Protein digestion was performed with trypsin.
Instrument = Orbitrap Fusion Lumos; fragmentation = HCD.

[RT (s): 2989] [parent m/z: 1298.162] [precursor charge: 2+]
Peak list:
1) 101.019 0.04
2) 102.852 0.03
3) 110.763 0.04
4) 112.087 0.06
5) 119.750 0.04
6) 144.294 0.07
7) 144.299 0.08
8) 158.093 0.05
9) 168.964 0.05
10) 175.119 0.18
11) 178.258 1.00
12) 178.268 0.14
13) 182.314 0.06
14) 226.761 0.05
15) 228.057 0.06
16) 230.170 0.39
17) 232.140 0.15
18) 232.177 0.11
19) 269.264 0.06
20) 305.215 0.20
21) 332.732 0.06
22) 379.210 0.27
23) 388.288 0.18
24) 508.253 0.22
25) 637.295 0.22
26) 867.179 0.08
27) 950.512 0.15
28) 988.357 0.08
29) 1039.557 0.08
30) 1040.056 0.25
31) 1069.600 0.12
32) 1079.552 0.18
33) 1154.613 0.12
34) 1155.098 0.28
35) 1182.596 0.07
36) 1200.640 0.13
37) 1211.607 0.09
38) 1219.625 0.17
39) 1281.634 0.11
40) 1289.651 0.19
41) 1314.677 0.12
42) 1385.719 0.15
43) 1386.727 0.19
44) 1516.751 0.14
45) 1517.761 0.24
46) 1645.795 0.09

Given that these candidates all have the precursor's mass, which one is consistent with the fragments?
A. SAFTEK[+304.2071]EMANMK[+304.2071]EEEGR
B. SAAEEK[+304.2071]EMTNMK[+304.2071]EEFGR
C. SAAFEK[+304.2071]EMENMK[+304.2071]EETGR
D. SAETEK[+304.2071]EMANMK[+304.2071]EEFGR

Chosen: D (SAETEK[+304.2071]EMANMK[+304.2071]EEFGR). Match counts for b and y ions: 3 for A, 10 for B, 4 for C and 16 for D.

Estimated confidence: high
Fragment assignments: y3 (379.210); y10 M+1 (1517.761); y4 (508.253); y5 (637.295); intact tag (305.215); y9 M+1 (1386.727); precursor-NH3(2+) (1289.651); b7 (1079.552); y1 (175.119); b6 (950.512); y9 (1385.719); y2 (232.140); y10 (1516.751); y7 (1200.640); y8 (1314.677); y6 (1069.600); b9 (1281.634); y11 (1645.795); y12(2+) (1039.557); b15(2+) (1182.596); Imm-R-NH3 (112.087); y1-NH3 (158.093)